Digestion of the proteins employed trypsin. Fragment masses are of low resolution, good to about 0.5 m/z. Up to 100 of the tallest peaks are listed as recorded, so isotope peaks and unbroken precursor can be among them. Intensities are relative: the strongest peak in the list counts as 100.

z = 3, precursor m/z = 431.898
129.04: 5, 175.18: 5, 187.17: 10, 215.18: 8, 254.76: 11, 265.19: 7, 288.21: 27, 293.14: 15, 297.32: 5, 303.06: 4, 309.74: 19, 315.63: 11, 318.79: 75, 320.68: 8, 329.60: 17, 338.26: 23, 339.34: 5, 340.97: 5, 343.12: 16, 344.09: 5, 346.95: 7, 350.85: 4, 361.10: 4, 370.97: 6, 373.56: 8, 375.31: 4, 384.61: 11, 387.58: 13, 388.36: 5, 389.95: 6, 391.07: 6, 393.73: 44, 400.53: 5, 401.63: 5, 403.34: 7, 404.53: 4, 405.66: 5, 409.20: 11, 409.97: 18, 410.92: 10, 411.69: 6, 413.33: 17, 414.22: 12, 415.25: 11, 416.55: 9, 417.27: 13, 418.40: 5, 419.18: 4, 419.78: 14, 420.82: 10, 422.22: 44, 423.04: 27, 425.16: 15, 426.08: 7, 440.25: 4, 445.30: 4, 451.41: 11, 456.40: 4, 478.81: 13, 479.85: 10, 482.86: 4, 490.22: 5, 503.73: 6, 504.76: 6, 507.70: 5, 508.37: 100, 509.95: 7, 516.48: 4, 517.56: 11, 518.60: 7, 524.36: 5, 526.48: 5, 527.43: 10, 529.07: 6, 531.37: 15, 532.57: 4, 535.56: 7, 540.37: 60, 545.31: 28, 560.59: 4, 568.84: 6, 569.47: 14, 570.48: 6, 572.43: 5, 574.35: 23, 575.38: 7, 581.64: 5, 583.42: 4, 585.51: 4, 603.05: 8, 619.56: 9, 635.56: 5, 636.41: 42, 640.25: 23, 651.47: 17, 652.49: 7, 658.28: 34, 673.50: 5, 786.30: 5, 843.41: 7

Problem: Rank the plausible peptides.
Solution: TIASDGIQGLYR - very high

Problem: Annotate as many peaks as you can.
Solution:
y1: 175.18
a2: 187.17
b2: 215.18
y4 2+: 254.76
y5 2+: 318.79
y2: 338.26
y6 2+: 375.31
b8 2+: 393.73
b9-H2O 2+: 413.33
b9 2+: 422.22
y3: 451.41
b10 2+: 478.81
y4: 508.37
y10 2+: 540.37
b6: 545.31
y5: 636.41
b7: 658.28
b9: 843.41

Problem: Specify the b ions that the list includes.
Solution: b2, b6, b7, b8, b9 and b10.